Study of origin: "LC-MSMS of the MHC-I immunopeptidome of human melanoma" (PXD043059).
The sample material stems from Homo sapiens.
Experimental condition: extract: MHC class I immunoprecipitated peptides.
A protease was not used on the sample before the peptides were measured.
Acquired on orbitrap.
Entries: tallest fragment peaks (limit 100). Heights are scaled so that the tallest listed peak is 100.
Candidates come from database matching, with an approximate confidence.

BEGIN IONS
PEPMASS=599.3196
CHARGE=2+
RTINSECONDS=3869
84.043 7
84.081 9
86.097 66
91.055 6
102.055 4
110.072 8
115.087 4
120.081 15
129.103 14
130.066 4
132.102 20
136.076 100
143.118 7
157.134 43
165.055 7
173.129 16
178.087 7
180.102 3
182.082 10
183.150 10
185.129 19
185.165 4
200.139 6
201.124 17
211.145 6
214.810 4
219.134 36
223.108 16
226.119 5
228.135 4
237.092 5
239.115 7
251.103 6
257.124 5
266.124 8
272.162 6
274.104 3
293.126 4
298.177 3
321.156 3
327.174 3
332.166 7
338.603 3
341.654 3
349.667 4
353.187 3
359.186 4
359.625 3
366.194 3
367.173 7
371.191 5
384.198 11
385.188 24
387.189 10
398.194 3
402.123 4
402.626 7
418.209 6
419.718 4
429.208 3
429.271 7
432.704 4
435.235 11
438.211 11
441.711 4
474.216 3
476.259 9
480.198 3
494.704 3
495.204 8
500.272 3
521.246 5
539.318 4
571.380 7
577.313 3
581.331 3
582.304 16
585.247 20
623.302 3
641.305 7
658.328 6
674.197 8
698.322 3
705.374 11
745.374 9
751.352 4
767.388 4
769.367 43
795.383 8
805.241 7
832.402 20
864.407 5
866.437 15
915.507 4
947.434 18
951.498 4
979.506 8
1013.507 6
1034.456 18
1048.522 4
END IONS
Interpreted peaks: 132.102 is y1, 219.134 is y2, 429.271 is y4, 1013.507 is y9, 185.129 is b2, 332.166 is b3, 641.305 is b6, 321.156 is b6^2+, 769.367 is b7, 385.188 is b7^2+, 979.506 is b9, 201.124 is y2-H2O, 539.318 is y5-H2O, 577.313 is b6-CH4SO, 623.302 is b6-H2O, 705.374 is b7-CH4SO, 751.352 is b7-H2O, 915.507 is b9-CH4SO, 1048.522 is b10-H2O, 157.134 is a2, 298.177 is internal PLS, 367.173 is internal THQ, 438.211 is internal ATHQ, 476.259 is internal HQPL, 84.043 is Q-NH3 immonium, 86.097 is L/I immonium, 110.072 is H immonium
Leading candidate: ALM(+15.99)ATHQPLSL, 98%
Error: +1.9 ppm; Matched intensity: 39%; Bonds covered: 6 of 10; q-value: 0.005; Species: Homo sapiens